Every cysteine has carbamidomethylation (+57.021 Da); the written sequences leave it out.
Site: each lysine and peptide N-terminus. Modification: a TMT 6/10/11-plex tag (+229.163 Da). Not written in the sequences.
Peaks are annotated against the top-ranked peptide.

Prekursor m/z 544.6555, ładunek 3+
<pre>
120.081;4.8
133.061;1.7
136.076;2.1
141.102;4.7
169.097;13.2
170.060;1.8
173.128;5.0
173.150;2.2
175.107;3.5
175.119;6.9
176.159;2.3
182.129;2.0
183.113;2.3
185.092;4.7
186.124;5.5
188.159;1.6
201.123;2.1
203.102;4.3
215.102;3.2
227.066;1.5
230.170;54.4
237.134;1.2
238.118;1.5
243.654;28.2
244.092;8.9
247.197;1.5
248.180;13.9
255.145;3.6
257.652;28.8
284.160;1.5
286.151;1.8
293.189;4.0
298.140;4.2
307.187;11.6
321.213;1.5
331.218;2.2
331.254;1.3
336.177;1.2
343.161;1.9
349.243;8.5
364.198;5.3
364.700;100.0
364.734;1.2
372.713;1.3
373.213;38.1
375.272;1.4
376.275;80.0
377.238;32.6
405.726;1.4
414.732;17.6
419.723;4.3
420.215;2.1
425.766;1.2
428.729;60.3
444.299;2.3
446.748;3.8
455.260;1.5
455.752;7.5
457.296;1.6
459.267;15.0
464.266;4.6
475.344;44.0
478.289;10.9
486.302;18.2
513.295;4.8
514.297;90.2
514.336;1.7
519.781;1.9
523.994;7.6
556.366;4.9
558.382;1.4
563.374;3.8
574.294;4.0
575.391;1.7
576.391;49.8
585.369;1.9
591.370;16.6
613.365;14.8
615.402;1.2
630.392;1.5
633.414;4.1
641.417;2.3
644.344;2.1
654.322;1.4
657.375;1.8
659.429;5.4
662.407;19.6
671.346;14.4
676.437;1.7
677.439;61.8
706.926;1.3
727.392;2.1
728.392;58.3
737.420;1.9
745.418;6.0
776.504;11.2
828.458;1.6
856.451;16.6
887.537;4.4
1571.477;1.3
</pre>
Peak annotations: y1+ = 376.275; y2+ = 475.344; y3+ = 576.391; y4+ = 677.439; y5+ = 776.504; b1+ = 377.238; b2+ = 514.297; b2++ = 257.652; b3+ = 613.365; b3++ = 307.187; b4+ = 728.392; b4++ = 364.700; b5+ = 856.451; b5++ = 428.729; y3-H2O+ = 558.382; y4-H2O+ = 659.429; y6-NH3+ = 887.537; b5-H2O++ = 419.723; b5-NH3++ = 420.215; b7-H2O++ = 519.781; a1+ = 349.243; a2+ = 486.302; a3+ = 585.369; a5+ = 828.458; int VT-CO = 173.128; int TT-CO = 175.107; int VT-H2O = 183.113; int TT-H2O = 185.092; int VT = 201.123; int TT = 203.102; int VD = 215.102; int HV = 237.134; int DQ = 244.092; int VDQ = 343.161; Imm-F = 120.081; intact tag = 230.170
Candidate: FHVDQVTTVK (confidence 0.99)
Formula: C69[13C]8H124N16[15N]2O20; Share of listed intensity explained: 71%; Cleavages seen: 9 of 9; Protein match: Alpha-1-antitrypsin (SERPINA1, P01009); Position in protein: 232-241; Termini: one end was not made by the enzyme

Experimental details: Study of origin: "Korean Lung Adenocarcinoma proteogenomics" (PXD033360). The sample is from Homo sapiens. Sample details: material: lung tissue; clinical group: never-smoker lung adenocarcinoma without EGFR or ALK alteration; extract: tryptic peptides, high-pH reversed-phase fraction, global proteome; fraction: 10. The enzyme used for digestion was trypsin. Mass spectrometer Q Exactive, fragmentation HCD.